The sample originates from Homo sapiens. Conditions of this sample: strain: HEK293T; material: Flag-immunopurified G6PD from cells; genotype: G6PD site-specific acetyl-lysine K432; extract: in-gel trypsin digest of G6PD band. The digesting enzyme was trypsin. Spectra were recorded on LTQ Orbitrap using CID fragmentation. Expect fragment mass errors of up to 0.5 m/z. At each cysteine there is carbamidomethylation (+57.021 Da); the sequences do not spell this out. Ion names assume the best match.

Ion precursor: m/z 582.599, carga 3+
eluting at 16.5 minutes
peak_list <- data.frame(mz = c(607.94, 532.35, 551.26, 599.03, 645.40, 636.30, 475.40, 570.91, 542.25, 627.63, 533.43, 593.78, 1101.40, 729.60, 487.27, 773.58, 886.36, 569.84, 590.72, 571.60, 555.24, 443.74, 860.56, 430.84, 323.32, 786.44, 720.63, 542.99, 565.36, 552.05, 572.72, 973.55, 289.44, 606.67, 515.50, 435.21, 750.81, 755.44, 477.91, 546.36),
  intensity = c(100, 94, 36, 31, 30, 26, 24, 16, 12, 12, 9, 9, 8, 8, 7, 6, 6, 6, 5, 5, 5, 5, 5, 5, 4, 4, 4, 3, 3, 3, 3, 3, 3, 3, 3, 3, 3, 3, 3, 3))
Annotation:
860.56: b7
430.84: b7^2+
786.44: b13^2+
Match: SCPQWNSLSTCHIR (fairly confident, 90%)
Elemental formula: C72H112N24O23S2 | Calculated mass: 1744.7774 Da | Share of listed intensity explained: 3% | Cleavages seen: 2 of 13 | From protein: DNA damage-regulated autophagy modulator protein 1 (DRAM1, Q8N682) | Organism: Homo sapiens